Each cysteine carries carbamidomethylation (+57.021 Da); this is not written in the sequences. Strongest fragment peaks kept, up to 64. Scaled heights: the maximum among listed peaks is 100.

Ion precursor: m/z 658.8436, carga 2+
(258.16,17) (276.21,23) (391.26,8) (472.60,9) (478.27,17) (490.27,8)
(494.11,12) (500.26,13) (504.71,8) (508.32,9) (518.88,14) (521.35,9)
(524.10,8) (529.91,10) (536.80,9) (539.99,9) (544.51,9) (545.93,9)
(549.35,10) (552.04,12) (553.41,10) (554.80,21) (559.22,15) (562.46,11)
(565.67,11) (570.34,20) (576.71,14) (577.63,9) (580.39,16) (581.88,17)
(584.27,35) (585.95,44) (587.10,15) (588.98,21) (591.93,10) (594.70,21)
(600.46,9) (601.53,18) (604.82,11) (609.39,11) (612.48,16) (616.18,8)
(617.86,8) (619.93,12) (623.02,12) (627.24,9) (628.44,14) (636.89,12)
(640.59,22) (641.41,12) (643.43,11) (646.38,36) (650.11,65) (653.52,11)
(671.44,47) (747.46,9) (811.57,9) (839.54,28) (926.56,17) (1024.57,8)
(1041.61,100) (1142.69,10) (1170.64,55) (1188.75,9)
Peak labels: 276.21 [y2] | 391.26 [y3] | 478.27 [y4] | 549.35 [y5] | 646.38 [y6] | 747.46 [y7] | 258.16 [b2] | 570.34 [b5] | 671.44 [b6] | 839.54 [b8] | 926.56 [b9] | 1041.61 [b10] | 1170.64 [b11] | 585.95 [b11++] | 553.41 [b5-NH3] | 1024.57 [b10-NH3] | 811.57 [a8] | 650.11 [parent-H2O++]
Peptide: RTQLATPASDEK (99%)
Modifications: none; Elemental formula: C54H93N17O21; Calculated monoisotopic mass: 1315.6732 Da; Intensity explained: 47%; Bond coverage: 8 of 11; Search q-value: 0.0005; Precursor neutral mass: 1315.673 Da

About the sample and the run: Sample conditions: run type: fraction series; organism: Candidatus Nanohaloarchaeum antarcticus with Halorubrum lacusprofundi (enrichment co-culture); material: cells (whole cell protein extract); extract: SDS-PAGE gel slice, in-gel trypsin digest; fraction: gel slice 175-315 kDa. Proteolysis: trypsin. Recorded on Orbitrap Fusion Lumos. Fragment m/z values are accurate only to about 0.5.